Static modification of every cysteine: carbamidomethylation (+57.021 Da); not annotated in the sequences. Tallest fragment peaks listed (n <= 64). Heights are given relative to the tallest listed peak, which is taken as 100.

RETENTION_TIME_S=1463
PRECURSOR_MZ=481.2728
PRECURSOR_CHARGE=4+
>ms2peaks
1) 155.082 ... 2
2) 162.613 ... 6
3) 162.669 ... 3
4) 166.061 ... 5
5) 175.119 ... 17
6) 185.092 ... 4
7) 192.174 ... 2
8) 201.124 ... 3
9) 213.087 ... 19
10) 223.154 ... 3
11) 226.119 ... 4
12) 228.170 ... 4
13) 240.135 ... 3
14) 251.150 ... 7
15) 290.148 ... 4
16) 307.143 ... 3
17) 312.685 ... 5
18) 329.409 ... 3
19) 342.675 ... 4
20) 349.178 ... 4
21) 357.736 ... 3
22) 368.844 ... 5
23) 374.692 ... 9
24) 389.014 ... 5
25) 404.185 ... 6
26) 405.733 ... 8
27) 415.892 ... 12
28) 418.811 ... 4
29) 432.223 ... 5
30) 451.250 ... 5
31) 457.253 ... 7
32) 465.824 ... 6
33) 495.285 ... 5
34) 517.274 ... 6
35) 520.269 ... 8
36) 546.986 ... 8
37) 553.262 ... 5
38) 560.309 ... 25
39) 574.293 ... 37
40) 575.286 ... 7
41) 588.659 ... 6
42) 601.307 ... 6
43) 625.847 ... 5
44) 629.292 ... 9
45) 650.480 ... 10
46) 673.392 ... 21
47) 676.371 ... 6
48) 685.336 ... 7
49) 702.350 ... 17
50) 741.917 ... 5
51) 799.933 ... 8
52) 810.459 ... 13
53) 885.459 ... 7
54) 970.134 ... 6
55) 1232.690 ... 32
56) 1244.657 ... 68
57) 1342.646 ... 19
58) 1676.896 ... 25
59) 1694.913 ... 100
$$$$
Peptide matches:
* VKPDIHTLAHHLKQER (firm)
Modifications: none; Chemical formula: C85H140N28O23; Calculated mass: 1921.0646 Da; Matched intensity: 46%; Bonds covered: 9 of 15; Measured neutral mass: 1921.062 Da; Residues the ladder does not order: V1-K2, P3-D4, T7-H10, Q14-E15
Marked peaks: 175.12 is y1 | 185.09 is int(PD-28) | 213.09 is int(PD) | 223.15 is int(IH-28) | 228.17 is b2 | 251.15 is int(IH) | 405.73 is y6^2+ | 432.22 is y3 | 457.25 is y11^3+ | 560.31 is y4 | 673.39 is y5 | 676.37 is y11-18^2+ | 741.92 is y12^2+ | 810.46 is y6 | 1232.69 is y10 | 1676.90 is y14-18 | 1694.91 is y14

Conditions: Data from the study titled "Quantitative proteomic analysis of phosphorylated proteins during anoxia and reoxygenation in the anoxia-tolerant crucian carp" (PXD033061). The sample was taken from Carassius carassius. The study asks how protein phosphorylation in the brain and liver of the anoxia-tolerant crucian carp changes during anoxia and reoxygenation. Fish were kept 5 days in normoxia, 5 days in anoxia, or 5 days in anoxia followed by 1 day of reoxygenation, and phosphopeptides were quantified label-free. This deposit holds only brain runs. The sample: material: brain; extract: phosphopeptides (TiO2 enrichment). Proteins were proteolysed with trypsin. Recorded on Q Exactive.